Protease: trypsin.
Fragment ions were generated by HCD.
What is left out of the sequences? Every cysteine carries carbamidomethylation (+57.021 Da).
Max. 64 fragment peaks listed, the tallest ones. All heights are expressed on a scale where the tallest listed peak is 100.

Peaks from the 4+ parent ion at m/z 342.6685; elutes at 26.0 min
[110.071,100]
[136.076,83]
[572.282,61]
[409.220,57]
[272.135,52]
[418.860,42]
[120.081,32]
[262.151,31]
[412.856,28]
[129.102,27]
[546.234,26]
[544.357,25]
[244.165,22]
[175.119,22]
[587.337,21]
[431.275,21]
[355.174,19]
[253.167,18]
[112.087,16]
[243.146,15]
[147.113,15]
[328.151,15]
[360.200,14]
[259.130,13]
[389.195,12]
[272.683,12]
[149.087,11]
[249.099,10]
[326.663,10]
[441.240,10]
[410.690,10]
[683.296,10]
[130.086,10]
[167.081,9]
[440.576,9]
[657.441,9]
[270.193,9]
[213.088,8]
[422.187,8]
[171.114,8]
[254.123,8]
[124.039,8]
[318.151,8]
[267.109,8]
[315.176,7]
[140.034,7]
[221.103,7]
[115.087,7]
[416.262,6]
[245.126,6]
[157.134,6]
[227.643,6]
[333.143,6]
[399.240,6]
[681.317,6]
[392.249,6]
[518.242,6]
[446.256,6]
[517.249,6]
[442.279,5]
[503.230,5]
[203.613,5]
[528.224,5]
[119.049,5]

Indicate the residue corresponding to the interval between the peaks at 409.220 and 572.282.
The match is tyrosine (Y): gap 163.062, residue mass 163.063.

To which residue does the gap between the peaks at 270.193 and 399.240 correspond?
The residue matching the gap of 129.047 is glutamate (E), residue mass 129.043.

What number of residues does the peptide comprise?
Number of residues: 10.

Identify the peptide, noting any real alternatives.
LREMEHYFSR, 99%

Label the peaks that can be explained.
| m/z | ion |
|---|---|
| 175.119 | y1+ |
| 262.151 | y2+ |
| 409.220 | y3+ |
| 572.282 | y4+ |
| 355.174 | y5++ |
| 418.860 | y9+++ |
| 270.193 | b2+ |
| 399.240 | b3+ |
| 245.126 | y2-NH3+ |
| 410.690 | y6-H2O++ |
| 253.167 | b2-NH3+ |
| 249.099 | internal-EH-H2O |
| 267.109 | internal-EH |
| 546.234 | internal-REME |
| 110.071 | imm. H |
| 112.087 | imm. R-NH3 |
| 120.081 | imm. F |
| 136.076 | imm. Y |

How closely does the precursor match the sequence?
Compared with the calculated m/z (342.6686), the error amounts to -0.2 ppm.